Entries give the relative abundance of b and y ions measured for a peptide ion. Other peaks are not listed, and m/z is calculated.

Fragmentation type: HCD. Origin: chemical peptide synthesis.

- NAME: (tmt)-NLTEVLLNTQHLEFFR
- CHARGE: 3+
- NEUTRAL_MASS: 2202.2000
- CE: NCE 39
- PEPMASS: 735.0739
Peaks
175.12 [170] (y1)
322.19 [70] (y2)
344.21 [120] (b1)
424.72 [220] (y6^2+)
457.30 [120] (b2)
469.26 [220] (y3)
488.75 [10] (y7^2+)
539.28 [50] (y8^2+)
558.34 [140] (b3)
596.30 [50] (y9^2+)
598.30 [250] (y4)
652.84 [30] (y10^2+)
687.39 [1000] (b4)
709.38 [20] (y11^2+)
711.38 [350] (y5)
746.92 [30] (b11^2+)
786.46 [940] (b5)
803.46 [20] (b12^2+)
848.44 [400] (y6)
867.98 [30] (b13^2+)
899.54 [540] (b6)
976.50 [150] (y7)
1012.62 [130] (b7)
1077.55 [120] (y8)
1126.67 [50] (b8)
1191.59 [190] (y9)
1304.67 [80] (y10)
1355.77 [10] (b10)
1417.76 [20] (y11)

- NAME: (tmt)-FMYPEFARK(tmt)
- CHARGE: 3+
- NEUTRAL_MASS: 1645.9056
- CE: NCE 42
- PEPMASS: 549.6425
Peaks
266.69 [40] (y2^2+)
302.21 [60] (y3^2+)
375.74 [590] (y4^2+)
376.28 [860] (y1)
377.24 [810] (b1)
440.27 [20] (y5^2+)
488.79 [260] (y6^2+)
508.28 [1000] (b2)
532.38 [20] (y2)
570.32 [150] (y7^2+)
603.41 [30] (y3)
635.84 [140] (y8^2+)
671.34 [710] (b3)
750.48 [50] (y4)
768.40 [20] (b4)
879.52 [30] (y5)
897.44 [220] (b5)
976.58 [300] (y6)
1044.51 [30] (b6)
1115.54 [50] (b7)
1139.64 [70] (y7)
1270.68 [40] (y8)

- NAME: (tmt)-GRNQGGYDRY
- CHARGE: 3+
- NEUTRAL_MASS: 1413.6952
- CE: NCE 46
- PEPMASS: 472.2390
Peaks
182.08 [190] (y1)
222.15 [580] (b2^2+)
279.17 [210] (b3^2+)
287.19 [570] (b1)
338.18 [1000] (y2)
343.20 [90] (b4^2+)
371.71 [160] (b5^2+)
400.22 [620] (b6^2+)
443.29 [300] (b2)
453.21 [830] (y3)
481.75 [210] (b7^2+)
539.27 [650] (b8^2+)
557.34 [610] (b3)
616.27 [270] (y4)
673.29 [430] (y5)
730.32 [560] (y6)
799.44 [140] (b6)
858.37 [130] (y7)

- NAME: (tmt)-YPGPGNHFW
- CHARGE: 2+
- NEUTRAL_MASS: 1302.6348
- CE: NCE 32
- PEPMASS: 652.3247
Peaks
205.10 [70] (y1)
352.17 [110] (y2)
393.23 [290] (b1)
476.75 [680] (b7^2+)
489.22 [70] (y3)
490.29 [10] (b2)
547.31 [160] (b3)
550.28 [170] (b8^2+)
701.38 [110] (b5)
757.34 [40] (y6)
815.42 [1000] (b6)
911.42 [160] (y8)
952.48 [140] (b7)

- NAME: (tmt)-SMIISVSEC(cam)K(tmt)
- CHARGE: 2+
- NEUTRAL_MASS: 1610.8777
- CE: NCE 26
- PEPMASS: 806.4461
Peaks
317.20 [140] (b1)
376.28 [100] (y1)
448.24 [340] (b2)
536.31 [320] (y2)
561.33 [620] (b3)
665.35 [100] (y3)
674.41 [780] (b4)
752.38 [770] (y4)
761.44 [300] (b5)
851.45 [220] (y5)
860.51 [370] (b6)
938.48 [1000] (y6)
947.54 [110] (b7)
1051.57 [830] (y7)
1076.59 [300] (b8)
1164.65 [420] (y8)
1236.62 [130] (b9)

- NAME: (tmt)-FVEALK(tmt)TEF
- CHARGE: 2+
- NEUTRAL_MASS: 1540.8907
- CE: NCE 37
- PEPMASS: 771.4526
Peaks
166.09 [30] (y1)
377.24 [1000] (b1)
476.31 [510] (b2)
573.87 [480] (b6^2+)
605.35 [840] (b3)
624.39 [250] (b7^2+)
676.39 [870] (b4)
688.91 [540] (b8^2+)
753.43 [510] (y4)
789.47 [570] (b5)
866.52 [290] (y5)
937.56 [460] (y6)
1066.60 [410] (y7)
1165.67 [440] (y8)

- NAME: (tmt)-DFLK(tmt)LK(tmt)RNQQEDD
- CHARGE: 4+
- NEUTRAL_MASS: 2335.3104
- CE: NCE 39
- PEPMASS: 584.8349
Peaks
134.04 [560] (y1)
249.07 [450] (y2)
345.20 [970] (b1)
378.11 [20] (y3)
478.32 [1000] (b6^3+)
481.81 [730] (b4^2+)
492.27 [430] (b2)
506.17 [30] (y4)
530.36 [220] (b7^3+)
538.35 [150] (b5^2+)
568.37 [410] (b8^3+)
611.06 [310] (b9^3+)
615.69 [60] (y11^3+)
631.32 [30] (y8^2+)
664.71 [470] (y12^3+)
687.86 [30] (y9^2+)
696.76 [50] (b11^3+)
735.10 [80] (b12^3+)
904.38 [50] (y7)

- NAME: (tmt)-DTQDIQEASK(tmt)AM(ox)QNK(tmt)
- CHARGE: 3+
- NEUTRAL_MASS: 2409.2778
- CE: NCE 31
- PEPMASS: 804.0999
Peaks
345.20 [394] (b1)
376.28 [303] (y1)
446.24 [121] (b2)
490.32 [212] (y2)
574.30 [121] (b3)
597.36 [61] (y6^2+)
618.38 [212] (y3)
640.87 [151] (y7^2+)
676.39 [364] (y8^2+)
689.33 [1000] (b4)
740.91 [151] (y9^2+)
765.41 [151] (y4)
787.92 [515] (b10^2+)
802.41 [273] (b5)
823.44 [394] (b11^2+)
836.45 [212] (y5)
861.48 [697] (y11^2+)
896.96 [151] (b12^2+)
919.00 [91] (y12^2+)
930.47 [151] (b6)
960.99 [121] (b13^2+)
983.03 [91] (y13^2+)
1018.01 [151] (b14^2+)
1033.55 [242] (y14^2+)
1130.55 [121] (b8)
1217.58 [61] (b9)
1351.78 [30] (y8)

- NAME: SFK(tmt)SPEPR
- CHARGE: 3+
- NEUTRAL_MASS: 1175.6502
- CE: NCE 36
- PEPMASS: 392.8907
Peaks
175.12 [250] (y1)
235.11 [100] (b2)
249.64 [110] (y4^2+)
272.17 [1000] (y2)
296.69 [40] (b3^2+)
401.21 [70] (y3)
471.78 [200] (y6^2+)
498.27 [400] (y4)
585.30 [220] (y5)
592.37 [120] (b3)
679.40 [20] (b4)

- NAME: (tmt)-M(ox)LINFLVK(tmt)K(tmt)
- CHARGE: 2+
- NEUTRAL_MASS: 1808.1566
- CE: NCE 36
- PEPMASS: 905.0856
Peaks
376.28 [1000] (y1)
377.21 [500] (b1)
473.35 [68] (y4^2+)
490.29 [318] (b2)
546.88 [114] (y5^2+)
603.37 [227] (b3)
603.90 [205] (y6^2+)
660.44 [91] (y7^2+)
716.99 [205] (y8^2+)
733.53 [682] (y2)
832.60 [523] (y3)
945.69 [409] (y4)
977.57 [136] (b6)
1076.64 [114] (b7)
1092.75 [386] (y5)
1206.80 [1000] (y6)
1319.88 [341] (y7)
1432.97 [364] (y8)

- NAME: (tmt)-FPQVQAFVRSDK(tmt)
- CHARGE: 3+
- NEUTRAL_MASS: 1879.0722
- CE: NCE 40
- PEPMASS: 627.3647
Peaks
367.72 [10] (y4^2+)
376.28 [340] (y1)
377.24 [530] (b1)
417.26 [30] (y5^2+)
474.29 [40] (b2)
490.79 [20] (y6^2+)
491.30 [120] (y2)
526.31 [30] (y7^2+)
578.33 [240] (y3)
590.34 [50] (y8^2+)
602.35 [360] (b3)
639.87 [60] (y9^2+)
651.88 [30] (b9^2+)
695.40 [40] (b10^2+)
701.42 [160] (b4)
703.90 [80] (y10^2+)
734.44 [20] (y4)
752.43 [1000] (y11^2+)
829.48 [100] (b5)
833.50 [20] (y5)
900.51 [110] (b6)
980.57 [40] (y6)
1047.58 [50] (b7)
1051.61 [60] (y7)
1179.67 [70] (y8)
1278.74 [60] (y9)
1389.78 [10] (b10)
1406.80 [20] (y10)
1503.85 [30] (y11)

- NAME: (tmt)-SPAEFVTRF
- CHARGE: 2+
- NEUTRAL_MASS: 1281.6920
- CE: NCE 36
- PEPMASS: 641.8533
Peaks
166.09 [50] (y1)
317.20 [740] (b1)
322.19 [70] (y2)
414.26 [10] (b2)
423.24 [60] (y3)
483.76 [20] (y8^2+)
485.29 [160] (b3)
522.30 [170] (y4)
559.31 [220] (b8^2+)
614.33 [1000] (b4)
669.37 [300] (y5)
761.40 [730] (b5)
798.41 [70] (y6)
860.47 [260] (b6)
869.45 [80] (y7)
961.52 [100] (b7)
966.50 [610] (y8)